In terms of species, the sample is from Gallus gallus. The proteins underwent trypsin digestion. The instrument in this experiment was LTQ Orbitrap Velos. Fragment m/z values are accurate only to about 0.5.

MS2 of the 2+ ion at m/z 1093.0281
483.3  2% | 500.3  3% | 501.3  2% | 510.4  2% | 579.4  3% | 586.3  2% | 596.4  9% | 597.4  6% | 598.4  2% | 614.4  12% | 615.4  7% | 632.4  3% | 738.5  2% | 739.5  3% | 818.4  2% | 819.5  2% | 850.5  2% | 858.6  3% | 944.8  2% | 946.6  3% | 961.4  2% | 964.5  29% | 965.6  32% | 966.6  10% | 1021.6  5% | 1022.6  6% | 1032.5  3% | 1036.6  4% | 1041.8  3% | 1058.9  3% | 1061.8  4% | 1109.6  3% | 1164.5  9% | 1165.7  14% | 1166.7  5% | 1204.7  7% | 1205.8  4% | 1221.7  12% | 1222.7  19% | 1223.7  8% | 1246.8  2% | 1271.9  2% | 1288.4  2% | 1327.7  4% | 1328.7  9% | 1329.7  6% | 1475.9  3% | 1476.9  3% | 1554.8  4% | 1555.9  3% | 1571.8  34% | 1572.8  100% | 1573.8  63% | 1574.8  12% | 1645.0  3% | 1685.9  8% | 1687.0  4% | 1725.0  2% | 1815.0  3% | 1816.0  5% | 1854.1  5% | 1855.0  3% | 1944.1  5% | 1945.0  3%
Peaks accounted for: y5 (738.5); y7 (964.5); y9 (1164.5); y10 (1327.7); y12 (1571.8); b5 (614.4); b7 (858.6); b8 (1021.6); b10 (1221.7); y6-NH3 (850.5); y7-H2O (946.6); y12-NH3 (1554.8); b4-H2O (483.3); b5-H2O (596.4); b10-NH3 (1204.7); a5 (586.3); b10-NH3 M+1 (1205.8); y12-NH3 M+1 (1555.9)
Likeliest peptide: NKEEIPFYSIPEFEEWK (fairly confident, 90%)
Theoretical neutral mass: 2184.0415 Da
Mass error: +0.1 ppm
Bond coverage: 5 of 16
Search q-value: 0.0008
Protein: DNA topoisomerase 2-alpha (TOP2A, O42130)
Protein positions: 584-600
Protein's organism: Gallus gallus
Order taken from the database: N1-I5, P6-F7, S9-I10, P11-E12, F13-K17